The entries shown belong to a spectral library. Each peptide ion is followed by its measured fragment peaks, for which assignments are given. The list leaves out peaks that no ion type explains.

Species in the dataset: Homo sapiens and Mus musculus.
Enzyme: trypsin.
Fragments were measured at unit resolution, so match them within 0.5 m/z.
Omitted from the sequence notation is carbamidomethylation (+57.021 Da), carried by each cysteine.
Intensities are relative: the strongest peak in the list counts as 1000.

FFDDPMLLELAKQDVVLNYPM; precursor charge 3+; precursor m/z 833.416
m/z 247.09 (76) y2
m/z 525.30 (30) b4
m/z 637.44 (78) y5
m/z 638.39 (34) y5 isotope
m/z 735.39 (59) b6-H2O
m/z 751.62 (109) y13-H2O^2
m/z 882.20 (165) b15^2
m/z 931.85 (268) b16^2
m/z 988.00 (96) b17^2 or y17^2
m/z 1045.34 (320) y18^2 or b18^2
m/z 1118.00 (146) b19-H2O^2 or b19-NH3^2
m/z 1126.90 (1000) b19^2
m/z 1292.67 (31) b11
Probability: 0.99

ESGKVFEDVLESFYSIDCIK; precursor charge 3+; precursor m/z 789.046
m/z 420.24 (172) y3
m/z 473.35 (31) a5
m/z 484.36 (30) b5-NH3
m/z 496.54 (33) b9^2
m/z 523.39 (32) y8^2
m/z 535.25 (470) y4
m/z 536.26 (115) y4 isotope
m/z 552.97 (59) b10^2
m/z 617.45 (167) b11^2
m/z 648.40 (201) y5 or b6
m/z 652.08 (199) b12-H2O^2
m/z 661.03 (358) b12^2
m/z 725.49 (669) b13-H2O^2
m/z 734.56 (367) b13^2
m/z 735.45 (669) y6
m/z 736.43 (327) y6 isotope
m/z 777.31 (391) b7
m/z 816.11 (341) b14^2
m/z 859.63 (288) y14^2 or b15^2
m/z 898.39 (1000) y7
m/z 899.46 (470) y7 isotope
m/z 906.87 (172) b16-H2O^2
m/z 916.23 (424) b16^2
m/z 964.53 (140) b17-H2O^2
m/z 973.73 (608) b17^2
m/z 991.55 (154) b9
m/z 1045.42 (257) y8
m/z 1053.74 (128) b18^2
m/z 1100.92 (110) b19-H2O^2
m/z 1110.29 (818) b19^2
m/z 1132.61 (174) y9
m/z 1133.71 (130) y9 isotope
m/z 1233.65 (36) b11
m/z 1234.75 (34) b11 isotope
m/z 1320.61 (49) b12
m/z 1321.70 (46) b12 isotope
Probability: 0.99